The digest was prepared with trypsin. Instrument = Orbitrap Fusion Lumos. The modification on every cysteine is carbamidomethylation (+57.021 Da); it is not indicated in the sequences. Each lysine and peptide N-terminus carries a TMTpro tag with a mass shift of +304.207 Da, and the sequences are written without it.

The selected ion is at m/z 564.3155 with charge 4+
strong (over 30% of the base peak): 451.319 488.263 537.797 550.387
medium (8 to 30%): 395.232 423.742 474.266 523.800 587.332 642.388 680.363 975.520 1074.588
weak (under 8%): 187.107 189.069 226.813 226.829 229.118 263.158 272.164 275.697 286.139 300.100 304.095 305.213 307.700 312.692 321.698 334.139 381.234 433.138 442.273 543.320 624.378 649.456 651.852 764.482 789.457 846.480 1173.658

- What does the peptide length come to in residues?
  Residues: 15.

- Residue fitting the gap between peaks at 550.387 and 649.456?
  A residue mass of 99.068, that of valine (V), matches the observed gap of 99.069.

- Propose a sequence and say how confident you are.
  HTVFGEVVEGMDVVK (prob. 0.99)

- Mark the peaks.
  488.263 b6++, 451.319 y1+, 537.797 b7++, 550.387 y2+, 642.388 b3+, 423.742 b5++, 975.520 b6+, 587.332 b8++, 395.232 b4++, 1074.588 b7+, 680.363 b10++, 321.698 b3++, 543.320 b2+, 286.139 int GEV, 651.852 b9++, 334.139 int FGE, 649.456 y3+, 789.457 b4+, 442.273 b1+, 272.164 b2++, 764.482 y4+, 433.138 int EGMD, 304.095 int GMD, 624.378 b3-H2O+, 189.069 int GM, 275.697 y2++, 312.692 b3-H2O++, 229.118 int EV, 846.480 b5+, 1173.658 b8+, 263.158 b2-H2O++, 305.213 whole tag

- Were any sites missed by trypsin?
  No missed cleavages.

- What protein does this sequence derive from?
  Peptidyl-prolyl cis-trans isomerase (ppiA, Q6MRB4), residues 171 to 185.